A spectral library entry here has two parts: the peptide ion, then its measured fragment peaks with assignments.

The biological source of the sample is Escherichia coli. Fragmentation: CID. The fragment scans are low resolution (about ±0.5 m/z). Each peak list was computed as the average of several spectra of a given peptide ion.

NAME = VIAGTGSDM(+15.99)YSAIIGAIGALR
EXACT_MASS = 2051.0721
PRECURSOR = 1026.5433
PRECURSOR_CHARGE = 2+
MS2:
1. 416.3: 321 [y4]
2. 529.5: 371 [y5]
3. 600.4: 177 [y6]
4. 657.3: 999 [y7]
5. 658.4: 225 [y7 M+1]
6. 770.4: 726 [y8]
7. 771.5: 227 [y8 M+1]
8. 856.4: 130 [y17 2+]
9. 875.9: 131 [y18-H2O 2+]
10. 883.4: 324 [y9]
11. 885.0: 413 [y18 2+]
12. 886.0: 137
13. 912.0: 198
14. 920.6: 593 [y19 2+]
15. 921.4: 166
16. 954.5: 183 [y10]
17. 955.6: 98 [y10 M+1]
18. 993.3: 219 [b10-H2O]
19. 994.3: 245
20. 994.9: 108
21. 1008.1: 216
22. 1151.4: 103 [b12-H2O]
23. 1264.5: 283 [b13-H2O]
24. 1265.5: 131 [b13-H2O M+1]
25. 1282.4: 259 [b13]
26. 1283.5: 166 [b13 M+1]
27. 1351.6: 181 [y13]
28. 1353.0: 94
29. 1377.5: 305 [b14-H2O]
30. 1378.5: 173 [b14-H2O M+1]
31. 1395.6: 188 [b14]
32. 1396.6: 175 [b14 M+1]
33. 1505.5: 117 [b16-H2O]
34. 1506.6: 93 [b16-H2O M+1]
35. 1554.1: 106
36. 1610.8: 189 [y16]
37. 1618.7: 168 [b17-H2O]
38. 1619.7: 98 [b17-H2O M+1]
39. 1636.4: 245
40. 1637.0: 158
$$$$
Estimated probability: 0.99

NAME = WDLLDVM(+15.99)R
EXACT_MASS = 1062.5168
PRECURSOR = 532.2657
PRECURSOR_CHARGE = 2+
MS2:
1. 175.1: 88 [y1]
2. 285.0: 351
3. 299.3: 97
4. 302.2: 485 [b2]
5. 303.1: 88
6. 322.1: 270 [y2]
7. 357.3: 101
8. 398.0: 126
9. 415.0: 459 [b3]
10. 419.3: 83
11. 421.3: 780 [y3]
12. 421.9: 86
13. 468.9: 97
14. 472.2: 377
15. 473.1: 100
16. 474.4: 147
17. 482.4: 128
18. 491.6: 227
19. 497.2: 115
20. 500.3: 229 [a4]
21. 502.4: 209
22. 504.5: 129
23. 571.3: 88
24. 599.4: 87
25. 625.6: 175
26. 631.3: 118 [y5-H2O]
27. 632.2: 106
28. 640.1: 91
29. 643.2: 182 [b5]
30. 644.5: 87
31. 649.3: 942 [y5]
32. 650.4: 178 [y5 M+1]
33. 687.4: 89
34. 698.5: 86
35. 725.2: 204
36. 762.4: 999 [y6]
37. 763.5: 160 [y6 M+1]
38. 872.1: 140
39. 877.4: 235 [y7]
40. 933.4: 145
$$$$
Estimated probability: 0.99

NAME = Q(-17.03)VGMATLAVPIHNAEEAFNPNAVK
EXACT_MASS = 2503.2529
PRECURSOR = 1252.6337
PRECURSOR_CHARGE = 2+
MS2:
1. 399.0: 55 [b4]
2. 470.1: 47 [b5]
3. 528.3: 77 [y5]
4. 553.1: 222 [b6-H2O]
5. 554.1: 45
6. 571.2: 57 [b6]
7. 642.4: 46
8. 666.2: 297 [b7-H2O]
9. 667.2: 86 [b7-H2O M+1]
10. 684.0: 67 [b7]
11. 737.2: 95 [b8-H2O]
12. 755.2: 243 [b8]
13. 756.2: 88 [b8 M+1]
14. 826.1: 100 [a9 or y15 2+]
15. 854.2: 42 [b9]
16. 860.4: 47 [y8]
17. 989.4: 44 [y9]
18. 1123.4: 51
19. 1130.3: 42
20. 1189.5: 53 [y11]
21. 1303.4: 70 [y12]
22. 1304.4: 45 [y12 M+1]
23. 1440.4: 102 [y13]
24. 1441.5: 73 [y13 M+1]
25. 1504.5: 56
26. 1633.6: 75 [y15-NH3]
27. 1634.6: 59 [y15-NH3 M+1]
28. 1644.5: 42 [b16]
29. 1650.5: 999 [y15]
30. 1651.6: 738 [y15 M+1]
31. 1652.6: 263
32. 1653.6: 45
33. 1749.6: 82 [y16]
34. 1750.6: 68 [y16 M+1]
35. 1820.7: 49 [y17]
36. 1862.6: 59 [b18]
37. 1863.6: 56 [b18 M+1]
38. 1976.6: 101 [b19]
39. 1977.7: 96 [b19 M+1]
40. 1978.7: 45
$$$$
Estimated probability: 0.99

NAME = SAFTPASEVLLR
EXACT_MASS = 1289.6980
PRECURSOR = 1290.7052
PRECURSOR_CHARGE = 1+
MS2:
1. 466.3: 31
2. 484.3: 36
3. 500.3: 158 [y4]
4. 557.2: 24 [b6-H2O]
5. 567.3: 19
6. 597.1: 36
7. 629.5: 23
8. 692.4: 23
9. 698.2: 26
10. 710.3: 34
11. 714.3: 21
12. 716.4: 27
13. 737.3: 29
14. 755.2: 34
15. 773.1: 50
16. 854.3: 36
17. 866.6: 18
18. 867.5: 49
19. 872.4: 72
20. 884.4: 145 [y8]
21. 890.3: 28
22. 941.5: 27
23. 967.4: 65
24. 985.4: 98 [b10-H2O or y9]
25. 1003.3: 25
26. 1098.4: 33
27. 1116.5: 25
28. 1132.4: 67
29. 1203.7: 22
30. 1216.6: 28
31. 1228.6: 55
32. 1229.5: 23
33. 1242.6: 37
34. 1246.6: 999
35. 1248.3: 25
36. 1254.5: 42
37. 1255.5: 59
38. 1260.6: 235
39. 1272.6: 630 [p-H2O]
40. 1273.5: 170
$$$$
Estimated probability: 0.99

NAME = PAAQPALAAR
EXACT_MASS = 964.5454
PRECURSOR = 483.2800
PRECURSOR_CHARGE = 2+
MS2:
1. 141.0: 21 [a2]
2. 169.0: 91 [b2]
3. 175.1: 10
4. 200.0: 14
5. 240.0: 80 [b3]
6. 246.2: 14
7. 257.1: 37
8. 299.3: 19
9. 299.8: 12
10. 306.1: 11
11. 317.1: 39 [y3]
12. 323.0: 33
13. 340.1: 30 [a4]
14. 350.1: 63 [b4-H2O]
15. 351.1: 29
16. 354.8: 23
17. 368.1: 326 [b4]
18. 369.2: 41 [b4 M+1]
19. 425.1: 19
20. 430.3: 18
21. 439.8: 17
22. 465.1: 62 [b5]
23. 466.2: 14 [b5 M+1]
24. 474.6: 105
25. 475.3: 17
26. 501.3: 22 [y5]
27. 598.3: 999 [y6]
28. 599.3: 238 [y6 M+1]
29. 649.2: 21 [b7]
30. 709.3: 11
31. 720.3: 10 [b8]
32. 726.3: 151 [y7]
33. 727.4: 44 [y7 M+1]
34. 780.3: 14
35. 791.3: 10 [b9]
36. 797.3: 286 [y8]
37. 798.3: 91 [y8 M+1]
38. 868.4: 46 [y9]
39. 869.4: 18 [y9 M+1]
$$$$
Estimated probability: 0.99